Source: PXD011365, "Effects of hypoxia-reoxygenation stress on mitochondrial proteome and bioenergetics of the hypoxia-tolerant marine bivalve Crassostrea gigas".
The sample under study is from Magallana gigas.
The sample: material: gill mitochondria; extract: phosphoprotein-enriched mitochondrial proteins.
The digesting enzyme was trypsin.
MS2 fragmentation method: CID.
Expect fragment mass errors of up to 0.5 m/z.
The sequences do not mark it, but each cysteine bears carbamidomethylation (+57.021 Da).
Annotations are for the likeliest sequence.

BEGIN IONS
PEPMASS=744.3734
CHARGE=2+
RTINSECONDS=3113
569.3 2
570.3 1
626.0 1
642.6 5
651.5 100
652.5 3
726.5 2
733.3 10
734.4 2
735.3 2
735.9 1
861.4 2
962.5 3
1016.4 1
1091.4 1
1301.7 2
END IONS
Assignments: 642.6 y11-H2O^2 | 651.5 y11^2 | 733.3 y6 | 734.4 y6 isotope | 962.5 y8
Sequence: SVPLETQPMTEQK
Confidence in the match: probable, 90%
PTMs: none
Formula: C63H106N16O23S
Calculated mass: 1486.7337 Da
Precursor error: -1.0 ppm
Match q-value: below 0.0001